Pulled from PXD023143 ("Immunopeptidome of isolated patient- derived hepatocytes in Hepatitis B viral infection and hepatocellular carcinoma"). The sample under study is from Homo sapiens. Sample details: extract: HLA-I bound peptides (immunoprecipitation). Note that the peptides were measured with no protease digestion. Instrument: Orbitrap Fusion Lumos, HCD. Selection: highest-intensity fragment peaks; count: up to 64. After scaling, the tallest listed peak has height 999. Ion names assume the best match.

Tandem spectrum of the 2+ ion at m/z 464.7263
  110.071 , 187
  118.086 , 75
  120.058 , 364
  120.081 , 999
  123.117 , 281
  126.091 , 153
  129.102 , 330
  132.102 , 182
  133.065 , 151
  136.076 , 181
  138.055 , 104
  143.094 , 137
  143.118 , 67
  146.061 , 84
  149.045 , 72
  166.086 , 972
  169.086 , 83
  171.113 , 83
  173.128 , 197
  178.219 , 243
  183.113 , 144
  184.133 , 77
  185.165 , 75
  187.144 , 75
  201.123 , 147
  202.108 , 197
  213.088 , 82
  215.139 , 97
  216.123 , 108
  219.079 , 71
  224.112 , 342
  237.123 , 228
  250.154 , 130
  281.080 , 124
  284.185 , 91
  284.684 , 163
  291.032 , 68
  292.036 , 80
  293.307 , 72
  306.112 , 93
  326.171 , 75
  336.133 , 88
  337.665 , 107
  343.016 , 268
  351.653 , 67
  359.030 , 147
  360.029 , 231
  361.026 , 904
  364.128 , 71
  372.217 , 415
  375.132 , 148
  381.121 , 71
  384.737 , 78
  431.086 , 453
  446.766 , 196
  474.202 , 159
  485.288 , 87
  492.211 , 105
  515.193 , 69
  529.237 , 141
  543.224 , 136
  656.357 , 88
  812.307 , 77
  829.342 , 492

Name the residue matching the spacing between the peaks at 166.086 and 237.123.
The interval measures 71.037 and matches alanine (A), residue mass 71.037.

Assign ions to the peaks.
166.086,y1 +F
237.123,y2 +A
219.079,b2 +AM(ox)
306.112,b3 +S
492.211,b5 +SV
375.132,b4-H2O
474.202,b5-H2O
120.081,imm. F

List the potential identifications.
{"AM(ox)SSVLSAF": "99%"}

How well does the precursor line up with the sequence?
The calculated m/z is 464.7259, so the error is +0.9 ppm.